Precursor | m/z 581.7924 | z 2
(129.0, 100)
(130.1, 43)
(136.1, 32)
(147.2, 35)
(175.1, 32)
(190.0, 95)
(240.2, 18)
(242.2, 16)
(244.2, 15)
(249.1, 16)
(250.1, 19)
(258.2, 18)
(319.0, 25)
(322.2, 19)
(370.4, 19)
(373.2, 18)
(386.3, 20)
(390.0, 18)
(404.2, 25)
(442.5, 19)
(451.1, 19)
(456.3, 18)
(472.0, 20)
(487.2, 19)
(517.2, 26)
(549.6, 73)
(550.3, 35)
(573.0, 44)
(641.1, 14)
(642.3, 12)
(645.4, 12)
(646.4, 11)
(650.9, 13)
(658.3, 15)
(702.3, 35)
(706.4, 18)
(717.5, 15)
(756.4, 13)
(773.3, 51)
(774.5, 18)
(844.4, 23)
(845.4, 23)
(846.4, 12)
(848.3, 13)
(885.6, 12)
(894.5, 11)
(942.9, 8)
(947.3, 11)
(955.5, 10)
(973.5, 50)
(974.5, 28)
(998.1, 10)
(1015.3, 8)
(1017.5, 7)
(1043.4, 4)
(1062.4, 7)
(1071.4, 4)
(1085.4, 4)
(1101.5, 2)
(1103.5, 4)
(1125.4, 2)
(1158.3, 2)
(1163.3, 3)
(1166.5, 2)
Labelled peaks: y_1 +K (147.2), y_3 +KE (404.2), y_4 +L (517.2), y_6 +NA (702.3), y_7 +A (773.3), y_8 +A (844.4), y_9 +E (973.5), y_9 2+ (487.2), b_1 +(+42.01)-M(+15.99) (190.0), b_2 +E (319.0), b_3 +A (390.0), y_1-H2O (129.0), y_2-H2O (258.2), y_7-NH3 (756.4), y_9-H2O (955.5), precursor-H2O 2+ (573.0), y_7 isotope (774.5), y_9 isotope (974.5)
Putative IDs:
  (+42.01)-M(+15.99)EAANALKEK, confident, 99%
Molecular formula: C48H83N13O18S
Matched intensity: 47%
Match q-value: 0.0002
Order not shown by the fragments: N5-A6, K8-E9

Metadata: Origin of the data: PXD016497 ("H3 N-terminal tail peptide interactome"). The sample was taken from Xenopus laevis. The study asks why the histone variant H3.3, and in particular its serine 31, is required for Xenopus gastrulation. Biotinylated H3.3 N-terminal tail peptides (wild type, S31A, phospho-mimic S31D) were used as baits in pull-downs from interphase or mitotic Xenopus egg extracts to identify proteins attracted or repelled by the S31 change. Sample conditions: material: egg extract; extract: biotinylated H3.3 N-terminal tail peptide pull-down, streptavidin beads. The protease here was trypsin. Tandem mass spectra were obtained on Orbitrap Fusion by means of HCD fragmentation. Fragments were measured at unit resolution, so match them within 0.5 m/z.